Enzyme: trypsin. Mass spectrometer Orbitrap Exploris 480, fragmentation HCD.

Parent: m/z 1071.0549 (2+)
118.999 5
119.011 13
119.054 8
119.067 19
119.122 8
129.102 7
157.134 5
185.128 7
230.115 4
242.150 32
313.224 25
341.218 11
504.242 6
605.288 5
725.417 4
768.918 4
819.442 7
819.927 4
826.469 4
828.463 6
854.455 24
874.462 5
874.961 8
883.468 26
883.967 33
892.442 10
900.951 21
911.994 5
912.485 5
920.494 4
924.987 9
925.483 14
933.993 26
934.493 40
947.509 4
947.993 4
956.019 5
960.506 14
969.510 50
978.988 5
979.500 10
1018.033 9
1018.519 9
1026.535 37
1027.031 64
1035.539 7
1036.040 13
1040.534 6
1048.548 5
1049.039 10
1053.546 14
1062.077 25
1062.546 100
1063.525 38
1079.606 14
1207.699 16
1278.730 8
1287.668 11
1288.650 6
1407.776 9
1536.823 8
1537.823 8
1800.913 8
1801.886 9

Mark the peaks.
y5 = 504.242; y6 = 605.288; y12 = 1287.668; y16 = 1800.913; y16^2 = 900.951; y18^2 = 978.988; y19^2 = 1035.539; b2 = 185.128; b3 = 242.150; b4 = 341.218; b7 = 725.417; b8 = 854.455; b10 = 1079.606; b11 = 1207.699; b12 = 1278.730; b13 = 1407.776; b14 = 1536.823; b14^2 = 768.918; b15^2 = 819.442; b16^2 = 883.468; b17^2 = 933.993; b18^2 = 969.510; b19^2 = 1026.535; y16-NH3^2 = 892.442; y19-NH3^2 = 1027.031; b9-NH3 = 934.493; b16-H2O^2 = 874.462; b16-NH3^2 = 874.961; b17-H2O^2 = 924.987; b17-NH3^2 = 925.483; b18-H2O^2 = 960.506; b19-NH3^2 = 1018.033; a2 = 157.134; a4 = 313.224; precursor-NH3^2 = 1062.546; int TQ = 230.115; b16^2 iso1 = 883.967; y19^2 iso1 = 1036.040; b14 iso1 = 1537.823

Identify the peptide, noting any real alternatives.
  ALGVPMREPKKAEETQTANA | 99%

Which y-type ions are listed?
y5, y6, y12, y16, y18 and y19.

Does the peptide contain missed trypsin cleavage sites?
Missed cleavages: 3; C-terminal to R7, K10 and K11.

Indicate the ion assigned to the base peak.
That's precursor-NH3^2 at m/z 1062.546, in other words the whole peptide after loss of ammonia.